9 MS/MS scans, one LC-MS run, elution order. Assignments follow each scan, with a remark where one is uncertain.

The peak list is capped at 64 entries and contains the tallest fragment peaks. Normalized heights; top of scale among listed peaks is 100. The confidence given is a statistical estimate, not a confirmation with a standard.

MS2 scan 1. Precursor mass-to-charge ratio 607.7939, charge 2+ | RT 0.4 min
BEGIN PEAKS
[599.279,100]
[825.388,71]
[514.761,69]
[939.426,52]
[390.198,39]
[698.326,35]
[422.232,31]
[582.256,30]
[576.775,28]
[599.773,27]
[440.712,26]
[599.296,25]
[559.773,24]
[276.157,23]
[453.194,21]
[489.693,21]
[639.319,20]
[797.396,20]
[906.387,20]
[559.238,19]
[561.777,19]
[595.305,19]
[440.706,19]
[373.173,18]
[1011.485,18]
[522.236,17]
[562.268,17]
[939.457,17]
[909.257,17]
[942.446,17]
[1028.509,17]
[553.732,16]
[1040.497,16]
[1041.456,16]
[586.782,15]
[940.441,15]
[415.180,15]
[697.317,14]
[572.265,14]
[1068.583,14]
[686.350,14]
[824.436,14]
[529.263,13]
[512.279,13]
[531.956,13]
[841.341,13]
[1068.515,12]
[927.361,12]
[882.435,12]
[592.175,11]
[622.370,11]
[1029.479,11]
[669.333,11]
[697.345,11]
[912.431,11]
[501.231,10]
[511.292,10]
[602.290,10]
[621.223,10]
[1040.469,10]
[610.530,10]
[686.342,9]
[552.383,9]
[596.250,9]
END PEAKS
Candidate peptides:
  GEGERPAQNEK - 99%
Elemental formula: C48H79N17O20; Calculated mass: 1213.5687 Da; Precursor error: +3.7 ppm; Share of listed intensity explained: 39%
Peak identities:
y2 276.157
y3-17 373.173
y3 390.198
y4-17 501.231
y9^2+ 514.761
y5-17 572.265
parent-17^2+ 599.279
y6-17 669.333
y6 686.350
b7 697.317
a8 797.396
y7-18 824.436
b8 825.388
b9 939.426
y9-17 1011.485
y9 1028.509

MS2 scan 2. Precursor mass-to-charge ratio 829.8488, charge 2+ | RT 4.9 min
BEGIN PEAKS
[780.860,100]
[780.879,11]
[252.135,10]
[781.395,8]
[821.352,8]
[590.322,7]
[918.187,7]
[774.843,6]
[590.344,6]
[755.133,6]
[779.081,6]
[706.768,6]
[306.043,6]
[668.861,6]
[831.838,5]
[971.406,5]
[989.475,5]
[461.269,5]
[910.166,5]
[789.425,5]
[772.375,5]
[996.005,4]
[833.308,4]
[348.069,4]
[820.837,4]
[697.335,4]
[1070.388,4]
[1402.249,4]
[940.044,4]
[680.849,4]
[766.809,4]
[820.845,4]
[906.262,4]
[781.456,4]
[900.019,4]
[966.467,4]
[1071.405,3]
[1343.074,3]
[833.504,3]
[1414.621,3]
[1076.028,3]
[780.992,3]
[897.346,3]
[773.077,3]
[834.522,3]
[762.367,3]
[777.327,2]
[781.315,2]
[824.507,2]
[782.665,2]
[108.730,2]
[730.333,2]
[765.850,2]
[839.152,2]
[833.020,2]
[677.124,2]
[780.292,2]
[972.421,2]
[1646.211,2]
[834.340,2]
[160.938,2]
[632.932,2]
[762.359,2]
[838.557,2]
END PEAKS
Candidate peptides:
  RVESEES(+79.97)GDEEGKK - 85%
  something unlisted - 15%
Elemental formula: C62H104N19O32P; Calculated mass: 1657.6832 Da; Precursor error: -0.1 ppm; Share of listed intensity explained: 33%
Peak identities:
y4 461.269
b6 730.333
y7 762.359
parent-98^2+ 780.860
parent-18^2+ 820.845
b9-98 971.406

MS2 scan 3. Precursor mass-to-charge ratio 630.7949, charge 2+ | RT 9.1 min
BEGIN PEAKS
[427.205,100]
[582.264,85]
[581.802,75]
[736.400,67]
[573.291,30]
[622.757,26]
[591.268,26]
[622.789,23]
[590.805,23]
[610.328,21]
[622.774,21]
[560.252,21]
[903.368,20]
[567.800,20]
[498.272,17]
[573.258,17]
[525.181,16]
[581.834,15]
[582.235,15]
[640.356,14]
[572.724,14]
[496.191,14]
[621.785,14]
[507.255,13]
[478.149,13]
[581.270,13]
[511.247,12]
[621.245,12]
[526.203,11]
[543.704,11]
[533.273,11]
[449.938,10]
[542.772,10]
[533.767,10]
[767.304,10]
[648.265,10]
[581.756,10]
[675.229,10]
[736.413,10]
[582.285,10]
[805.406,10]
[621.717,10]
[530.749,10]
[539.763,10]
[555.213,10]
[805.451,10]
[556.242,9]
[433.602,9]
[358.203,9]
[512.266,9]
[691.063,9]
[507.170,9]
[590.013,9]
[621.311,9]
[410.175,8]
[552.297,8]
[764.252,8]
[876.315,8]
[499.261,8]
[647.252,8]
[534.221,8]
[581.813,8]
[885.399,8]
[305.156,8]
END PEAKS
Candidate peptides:
  RNSS(+79.97)PPPSPNK - 50%
  RNS(+79.97)SPPPSPNK - 40%
Peak identities for the leading candidate:
y3 358.203
b4-98 427.205
b4-18 507.170
b4 525.181
parent-98^2+ 581.802
b6-98 621.311
parent-18^2+ 621.785
y7 736.400
b8-98 805.406
y8-18 885.399
b8 903.368

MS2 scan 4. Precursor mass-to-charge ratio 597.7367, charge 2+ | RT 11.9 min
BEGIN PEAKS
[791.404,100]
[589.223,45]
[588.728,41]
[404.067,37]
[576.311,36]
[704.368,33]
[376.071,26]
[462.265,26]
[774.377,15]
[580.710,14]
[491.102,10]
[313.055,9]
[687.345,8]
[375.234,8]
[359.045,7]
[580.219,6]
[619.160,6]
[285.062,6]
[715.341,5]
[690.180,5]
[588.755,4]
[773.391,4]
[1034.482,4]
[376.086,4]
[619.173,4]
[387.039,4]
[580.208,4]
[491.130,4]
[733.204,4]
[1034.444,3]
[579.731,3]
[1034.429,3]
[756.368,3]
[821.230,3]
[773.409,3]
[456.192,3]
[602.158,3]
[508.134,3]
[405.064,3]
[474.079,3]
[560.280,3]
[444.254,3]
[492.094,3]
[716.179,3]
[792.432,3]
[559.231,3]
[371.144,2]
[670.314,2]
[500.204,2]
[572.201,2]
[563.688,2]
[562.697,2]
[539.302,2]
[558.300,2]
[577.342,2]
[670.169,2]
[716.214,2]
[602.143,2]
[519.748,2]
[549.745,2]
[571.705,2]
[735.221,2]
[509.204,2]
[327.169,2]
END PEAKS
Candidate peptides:
  C(+57.02)Y(+79.97)SQNSSLR - 99%
Elemental formula: C44H72N15O20PS; Calculated mass: 1193.4536 Da; Precursor error: +4.4 ppm; Share of listed intensity explained: 73%
Peak identities:
y3 375.234
a2 376.071
b2 404.067
y4-18 444.254
y4 462.265
b3 491.102
y8-17^2+ 509.204
y5-18 558.300
y5 576.311
parent-18^2+ 588.728
parent-17^2+ 589.223
b4-17 602.143
b4 619.160
y6-17 687.345
y6 704.368
b5-17 716.179
b5 733.204
y7-18 773.391
y7-17 774.377
y7 791.404
y8 1034.429

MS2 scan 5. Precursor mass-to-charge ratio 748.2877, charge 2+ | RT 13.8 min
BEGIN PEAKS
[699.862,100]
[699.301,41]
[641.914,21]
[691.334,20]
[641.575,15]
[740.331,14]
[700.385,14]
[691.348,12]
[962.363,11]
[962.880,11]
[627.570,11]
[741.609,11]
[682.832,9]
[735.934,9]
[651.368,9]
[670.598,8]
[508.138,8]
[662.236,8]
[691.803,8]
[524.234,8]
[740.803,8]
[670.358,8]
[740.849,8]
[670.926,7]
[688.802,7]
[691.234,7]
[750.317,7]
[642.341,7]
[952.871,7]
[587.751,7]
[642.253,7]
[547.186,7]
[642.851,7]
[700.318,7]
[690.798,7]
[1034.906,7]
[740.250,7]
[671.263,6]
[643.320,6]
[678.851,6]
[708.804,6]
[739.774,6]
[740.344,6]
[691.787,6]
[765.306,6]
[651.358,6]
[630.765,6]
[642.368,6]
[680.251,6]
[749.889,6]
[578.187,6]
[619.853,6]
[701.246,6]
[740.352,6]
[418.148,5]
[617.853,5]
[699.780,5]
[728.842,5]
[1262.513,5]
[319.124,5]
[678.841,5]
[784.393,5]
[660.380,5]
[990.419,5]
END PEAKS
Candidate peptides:
  HLS(+79.97)EGTNSY(+79.97)ATR - 45%
  HLS(+79.97)EGTNS(+79.97)YATR - 20%
  HLS(+79.97)EGT(+79.97)NSYATR - 10%
  HLS(+79.97)EGTNSYAT(+79.97)R - 5%
  something unlisted - 20%
Peak identities for the leading candidate:
b3 418.148
b4 547.186
y11-98^2+ 630.765
parent-98^2+ 699.301
parent-17^2+ 739.774

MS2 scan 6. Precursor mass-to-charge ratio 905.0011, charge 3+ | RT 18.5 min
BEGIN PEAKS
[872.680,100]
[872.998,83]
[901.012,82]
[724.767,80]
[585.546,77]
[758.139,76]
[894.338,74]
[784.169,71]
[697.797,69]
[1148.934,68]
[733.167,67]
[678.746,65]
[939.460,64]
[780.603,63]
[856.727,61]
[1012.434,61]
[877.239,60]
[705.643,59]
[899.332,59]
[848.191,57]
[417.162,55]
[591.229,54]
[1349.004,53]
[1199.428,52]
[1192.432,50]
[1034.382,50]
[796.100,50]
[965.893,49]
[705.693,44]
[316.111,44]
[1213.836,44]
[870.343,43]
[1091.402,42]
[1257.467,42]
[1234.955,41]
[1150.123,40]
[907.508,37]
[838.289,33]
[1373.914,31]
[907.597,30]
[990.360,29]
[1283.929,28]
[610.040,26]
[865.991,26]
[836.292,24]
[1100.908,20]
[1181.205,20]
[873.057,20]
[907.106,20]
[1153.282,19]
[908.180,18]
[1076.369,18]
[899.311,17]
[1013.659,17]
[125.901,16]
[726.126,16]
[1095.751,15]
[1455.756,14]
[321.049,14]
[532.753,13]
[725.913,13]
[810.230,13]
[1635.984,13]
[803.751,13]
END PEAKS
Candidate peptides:
  DEATDGGGDNKEGEDS(+79.97)SVIHY(+79.97)DDK - 55%
  DEATDGGGDNKEGEDSS(+79.97)VIHY(+79.97)DDK - 35%
Peak identities for the leading candidate:
b3 316.111
b4 417.162
y6 870.343
parent-17^3+ 899.332
y17^2+ 1034.382
y19^2+ 1091.402
y20^2+ 1148.934
y21^2+ 1199.428
y22^2+ 1234.955
b23^2+ 1283.929

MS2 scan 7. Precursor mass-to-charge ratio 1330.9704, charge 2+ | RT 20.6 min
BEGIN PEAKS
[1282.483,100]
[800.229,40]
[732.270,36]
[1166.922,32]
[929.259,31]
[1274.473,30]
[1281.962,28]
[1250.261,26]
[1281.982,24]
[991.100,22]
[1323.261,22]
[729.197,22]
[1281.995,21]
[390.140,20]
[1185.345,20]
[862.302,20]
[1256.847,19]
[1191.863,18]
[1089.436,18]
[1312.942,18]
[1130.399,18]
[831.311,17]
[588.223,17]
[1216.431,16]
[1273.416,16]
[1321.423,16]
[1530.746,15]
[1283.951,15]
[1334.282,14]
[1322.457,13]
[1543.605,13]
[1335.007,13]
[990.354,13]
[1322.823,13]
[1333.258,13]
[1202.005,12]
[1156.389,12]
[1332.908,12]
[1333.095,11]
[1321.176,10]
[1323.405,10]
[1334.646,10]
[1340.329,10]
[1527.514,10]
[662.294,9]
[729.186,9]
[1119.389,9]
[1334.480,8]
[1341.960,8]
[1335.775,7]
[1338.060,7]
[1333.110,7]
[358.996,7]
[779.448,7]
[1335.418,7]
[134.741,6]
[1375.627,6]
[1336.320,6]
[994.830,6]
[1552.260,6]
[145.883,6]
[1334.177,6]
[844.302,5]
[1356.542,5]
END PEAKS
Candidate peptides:
  TEGDEEAEEEQEENLEAS(+79.97)GDY(+79.97)K - 90%
Elemental formula: C100H151N25O56P2; Calculated mass: 2659.9212 Da; Precursor error: +1.9 ppm; Share of listed intensity explained: 23%
Peak identities:
y2 390.140
y5 729.186
b7 732.270
y6 800.229
y7 929.259
b9 990.354
b10 1119.389
y9 1156.389
y20-98^2+ 1166.922
parent-98^2+ 1281.982
parent-17^2+ 1322.457

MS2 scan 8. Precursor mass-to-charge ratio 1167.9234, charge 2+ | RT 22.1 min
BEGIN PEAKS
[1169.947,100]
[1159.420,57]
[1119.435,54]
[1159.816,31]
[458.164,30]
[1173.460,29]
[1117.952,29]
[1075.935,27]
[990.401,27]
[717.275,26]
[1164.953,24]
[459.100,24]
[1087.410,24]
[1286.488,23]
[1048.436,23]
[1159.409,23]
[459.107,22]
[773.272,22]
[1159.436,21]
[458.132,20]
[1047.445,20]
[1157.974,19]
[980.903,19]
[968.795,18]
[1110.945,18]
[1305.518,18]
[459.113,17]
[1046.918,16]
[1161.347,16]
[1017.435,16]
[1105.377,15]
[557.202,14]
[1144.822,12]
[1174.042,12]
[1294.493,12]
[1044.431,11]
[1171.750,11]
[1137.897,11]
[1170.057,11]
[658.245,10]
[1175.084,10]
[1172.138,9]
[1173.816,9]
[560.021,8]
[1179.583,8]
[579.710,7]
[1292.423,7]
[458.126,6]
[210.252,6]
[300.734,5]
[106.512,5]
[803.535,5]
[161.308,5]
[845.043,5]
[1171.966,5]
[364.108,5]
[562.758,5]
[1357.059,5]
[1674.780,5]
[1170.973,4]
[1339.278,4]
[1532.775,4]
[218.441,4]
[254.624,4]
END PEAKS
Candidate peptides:
  RSGPTDDGEEEMEEDTVTNGS(+79.97) - 40%
  RSGPTDDGEEEMEEDTVT(+79.97)NGS - 40%
  RSGPTDDGEEEMEEDT(+79.97)VTNGS - 10%
Peak identities for the leading candidate:
y4 458.126
y5 557.202
y6 658.245
b13^2+ 717.275
y7 773.272
b18-18^2+ 980.903
b10 1044.431
b19^2+ 1046.918
parent-17^2+ 1159.420
b11 1173.460
b12-18 1286.488

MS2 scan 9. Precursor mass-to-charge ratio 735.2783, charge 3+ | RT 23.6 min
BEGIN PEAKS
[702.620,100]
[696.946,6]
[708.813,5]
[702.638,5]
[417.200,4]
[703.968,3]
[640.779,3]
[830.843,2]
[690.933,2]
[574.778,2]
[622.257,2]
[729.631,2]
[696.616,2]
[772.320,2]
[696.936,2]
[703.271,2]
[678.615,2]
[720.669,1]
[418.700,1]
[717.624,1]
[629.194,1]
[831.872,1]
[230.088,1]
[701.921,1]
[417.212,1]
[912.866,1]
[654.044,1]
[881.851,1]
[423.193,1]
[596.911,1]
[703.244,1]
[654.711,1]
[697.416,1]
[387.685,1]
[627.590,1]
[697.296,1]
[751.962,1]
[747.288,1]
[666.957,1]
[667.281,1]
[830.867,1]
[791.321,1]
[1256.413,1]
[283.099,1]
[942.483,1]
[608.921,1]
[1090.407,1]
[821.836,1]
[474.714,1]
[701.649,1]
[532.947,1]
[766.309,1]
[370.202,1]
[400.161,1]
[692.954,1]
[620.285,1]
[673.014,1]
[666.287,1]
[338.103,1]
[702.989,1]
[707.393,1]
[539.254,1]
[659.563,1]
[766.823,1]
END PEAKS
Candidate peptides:
  (+42.01)-SNGY(+79.97)EDHMAEDC(+57.02)RGDIGR - 70%
  (+42.01)-S(+79.97)NGYEDHMAEDC(+57.02)RGDIGR - 20%
Peak identities for the leading candidate:
b3-18 283.099
y7^2+ 417.200
y8^2+ 474.714
parent-98^3+ 702.620
y12^2+ 708.813
y13^2+ 766.309
y14-18^2+ 821.836
y14^2+ 830.843
b10 1256.413

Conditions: Biological source: Homo sapiens. Sample details: strain: HEK293T; material: cell lysate; extract: TiO2 phosphopeptide enrichment. The protease here was trypsin.